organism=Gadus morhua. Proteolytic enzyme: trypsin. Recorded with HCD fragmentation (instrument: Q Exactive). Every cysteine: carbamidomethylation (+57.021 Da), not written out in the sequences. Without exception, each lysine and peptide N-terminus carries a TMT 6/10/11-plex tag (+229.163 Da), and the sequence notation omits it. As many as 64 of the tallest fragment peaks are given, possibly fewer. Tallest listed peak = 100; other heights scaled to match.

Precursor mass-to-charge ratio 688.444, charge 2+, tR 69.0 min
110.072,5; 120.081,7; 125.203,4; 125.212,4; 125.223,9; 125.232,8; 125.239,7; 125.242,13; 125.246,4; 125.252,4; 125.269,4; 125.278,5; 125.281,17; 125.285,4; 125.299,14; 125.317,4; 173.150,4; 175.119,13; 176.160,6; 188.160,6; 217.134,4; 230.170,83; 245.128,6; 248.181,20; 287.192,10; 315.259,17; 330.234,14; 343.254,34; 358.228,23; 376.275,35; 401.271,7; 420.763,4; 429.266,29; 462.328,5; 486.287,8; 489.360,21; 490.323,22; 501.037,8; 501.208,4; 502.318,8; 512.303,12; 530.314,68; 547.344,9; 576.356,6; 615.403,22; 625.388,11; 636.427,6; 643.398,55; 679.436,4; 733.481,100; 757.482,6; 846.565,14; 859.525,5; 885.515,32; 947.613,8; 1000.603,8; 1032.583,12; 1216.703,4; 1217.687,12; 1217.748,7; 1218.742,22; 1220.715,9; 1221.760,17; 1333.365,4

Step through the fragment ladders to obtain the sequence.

The neutral mass calculated from the precursor m/z 688.444 and charge 2+ is 1374.873 Da.

y series, C-terminal residue first, counted from water plus a proton (19.018):
y1 376.275: +357.257 = K(+229.16)
y2 489.360: +113.085 = L/I
y3 636.427: +147.067 = F
y4 733.481: +97.054 = P
y5 846.565: +113.084 = L/I
y6 947.613: +101.048 = T
Delta (MH+ - last y): 428.27 = a gap that fits A + Q, after taking off the terminal +229.16 (order open)

Here is the b series, read from the N-terminus and starting from a proton (1.007):
b1 287.192: +286.185 = G with the terminal +229.16
b2 358.228: +71.036 = A
b3 429.266: +71.038 = A
b4 530.314: +101.048 = T
b5 643.398: +113.084 = L/I
b ion 1000.603: +357.205 = a stretch that the mass alone does not identify
MH+ - H2O - last b ion: 357.27 = K(+229.16)

The match is the peptide GAATLPFLK. Its calculated mass is 1374.864 Da. The ladders do not distinguish L from I.

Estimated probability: 0.90
Identified fragments:
120.081 → imm. F
217.134 → int PF-CO
230.170 → cleaved tag
245.128 → int PF
287.192 → b1
330.234 → a2
358.228 → b2
376.275 → y1
401.271 → a3
429.266 → b3
489.360 → y2
502.318 → a4
512.303 → b4-H2O
530.314 → b4
615.403 → a5
625.388 → b5-H2O
636.427 → y3
643.398 → b5
679.436 → precursor-H2O++
733.481 → y4
846.565 → y5
947.613 → y6
1000.603 → b8